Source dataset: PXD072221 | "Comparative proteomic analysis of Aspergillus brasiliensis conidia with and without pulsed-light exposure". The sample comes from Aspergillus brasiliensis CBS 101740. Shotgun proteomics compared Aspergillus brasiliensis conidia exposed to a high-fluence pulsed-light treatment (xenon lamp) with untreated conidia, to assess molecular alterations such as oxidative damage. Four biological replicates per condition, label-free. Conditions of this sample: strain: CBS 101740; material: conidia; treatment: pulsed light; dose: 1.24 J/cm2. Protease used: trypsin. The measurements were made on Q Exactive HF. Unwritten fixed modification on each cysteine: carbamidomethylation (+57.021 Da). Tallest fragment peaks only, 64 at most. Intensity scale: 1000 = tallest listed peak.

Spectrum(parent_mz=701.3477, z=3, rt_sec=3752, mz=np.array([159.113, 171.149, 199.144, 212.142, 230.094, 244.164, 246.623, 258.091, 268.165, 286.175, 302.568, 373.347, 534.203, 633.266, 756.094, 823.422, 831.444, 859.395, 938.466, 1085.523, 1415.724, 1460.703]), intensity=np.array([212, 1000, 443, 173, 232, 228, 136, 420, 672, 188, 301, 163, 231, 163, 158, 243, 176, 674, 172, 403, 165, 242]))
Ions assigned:
171.149 → a2
199.144 → b2
230.094 → int PC-28
258.091 → int PC
268.165 → b3-18
286.175 → b3
534.203 → int PCFE
633.266 → int PCFEV
823.422 → y7
859.395 → y14(2+)
938.466 → y8
1085.523 → y9
1460.703 → y12
Proposed peptides: {"VVSVPCFEVFDAQDKAYK": 0.90}
Modified residues: only the fixed ones | Chemical formula: C96H144N22O29S | Theoretical neutral mass: 2101.0190 Da | Precursor mass error: +1.1 ppm | From protein: Transketolase (ASPBRDRAFT_194499, A0A1L9UPI5) | Organism: Aspergillus brasiliensis | Neutral mass: 2101.021 Da | Stretches of unproven order: P5-C6, F7-V9, A12-K18